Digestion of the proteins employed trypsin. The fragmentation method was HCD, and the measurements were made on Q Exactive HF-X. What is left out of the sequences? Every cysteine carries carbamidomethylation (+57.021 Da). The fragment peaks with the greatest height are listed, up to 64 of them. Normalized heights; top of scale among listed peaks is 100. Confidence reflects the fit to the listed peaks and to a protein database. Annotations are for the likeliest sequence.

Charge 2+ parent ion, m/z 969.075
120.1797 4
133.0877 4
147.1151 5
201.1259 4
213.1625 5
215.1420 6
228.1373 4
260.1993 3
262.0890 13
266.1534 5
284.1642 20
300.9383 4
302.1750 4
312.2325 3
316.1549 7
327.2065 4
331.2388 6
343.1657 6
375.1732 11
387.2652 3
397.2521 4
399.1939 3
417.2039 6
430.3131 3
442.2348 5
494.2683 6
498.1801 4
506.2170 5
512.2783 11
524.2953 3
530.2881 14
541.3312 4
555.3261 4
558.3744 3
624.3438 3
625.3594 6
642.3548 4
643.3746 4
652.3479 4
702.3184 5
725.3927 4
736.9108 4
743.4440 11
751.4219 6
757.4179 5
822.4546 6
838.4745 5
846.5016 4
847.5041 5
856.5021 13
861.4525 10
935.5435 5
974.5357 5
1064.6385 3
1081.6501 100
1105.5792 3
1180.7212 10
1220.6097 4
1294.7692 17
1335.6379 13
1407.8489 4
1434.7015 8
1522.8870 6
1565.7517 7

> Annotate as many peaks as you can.
147.1151 [y1]; 201.1259 [SI internal]; 215.1420 [b2]; 228.1373 [IN internal]; 260.1993 [y2]; 284.1642 [b3-18]; 302.1750 [b3]; 316.1549 [SID internal]; 327.2065 [INV internal]; 331.2388 [y3]; 343.1657 [DIN internal]; 397.2521 [b4-18]; 417.2039 [TSID internal]; 430.3131 [y4]; 442.2348 [DINV internal]; 512.2783 [b5-18]; 530.2881 [b5]; 541.3312 [y10^2]; 558.3744 [y5]; 625.3594 [b6-18]; 643.3746 [b6]; 652.3479 [PQLGQQ internal]; 743.4440 [y7]; 757.4179 [b7]; 838.4745 [b8-18]; 1081.6501 [y10]; 1180.7212 [y11]; 1294.7692 [y12]; 1407.8489 [y13]; 1522.8870 [y14]

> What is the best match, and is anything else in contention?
{"LTSIDINVPQLGQQVALK": "very high, 99%"}